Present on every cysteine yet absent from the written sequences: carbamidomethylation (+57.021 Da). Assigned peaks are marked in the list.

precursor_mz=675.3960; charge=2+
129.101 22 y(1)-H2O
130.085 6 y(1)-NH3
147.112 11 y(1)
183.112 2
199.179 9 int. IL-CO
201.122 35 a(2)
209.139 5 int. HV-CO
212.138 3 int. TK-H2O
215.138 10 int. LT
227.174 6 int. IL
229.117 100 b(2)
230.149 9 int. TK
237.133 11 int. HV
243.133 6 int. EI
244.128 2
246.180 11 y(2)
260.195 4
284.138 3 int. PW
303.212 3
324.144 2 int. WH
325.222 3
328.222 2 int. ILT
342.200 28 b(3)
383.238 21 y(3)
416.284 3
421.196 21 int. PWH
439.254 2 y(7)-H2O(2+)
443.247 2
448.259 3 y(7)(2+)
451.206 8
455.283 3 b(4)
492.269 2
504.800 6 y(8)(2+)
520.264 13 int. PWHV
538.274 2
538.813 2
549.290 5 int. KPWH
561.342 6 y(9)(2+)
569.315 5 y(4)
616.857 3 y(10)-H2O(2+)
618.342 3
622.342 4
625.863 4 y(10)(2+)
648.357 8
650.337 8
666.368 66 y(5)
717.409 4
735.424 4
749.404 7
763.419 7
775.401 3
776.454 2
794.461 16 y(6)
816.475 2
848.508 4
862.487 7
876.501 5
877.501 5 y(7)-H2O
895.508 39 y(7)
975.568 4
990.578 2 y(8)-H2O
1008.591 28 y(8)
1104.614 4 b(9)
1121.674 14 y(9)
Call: VEILTKPWHVK, very high, 99%
Elemental formula: C65H104N16O15 | Theoretical neutral mass: 1348.7867 Da | Mass error: -6.9 ppm | Explained intensity: 84% | Cleavages seen: 10 of 10 | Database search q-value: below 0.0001 | Protein match: Candidate alpha-glycosidase Glycoside hydrolase family 31 (Fjoh_0778, A5FLV6) | Residues whose order the peaks leave open: none

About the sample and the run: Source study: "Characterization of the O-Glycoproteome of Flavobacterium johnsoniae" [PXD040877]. Biological source: Flavobacterium johnsoniae UW101. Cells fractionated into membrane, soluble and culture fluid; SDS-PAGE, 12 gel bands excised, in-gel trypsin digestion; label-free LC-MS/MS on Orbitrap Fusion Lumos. Sample conditions: strain: UW101; material: soluble fraction; extract: SDS-PAGE gel bands, trypsin digest. The proteins had been digested by trypsin. Acquisition was done on Orbitrap Fusion Lumos.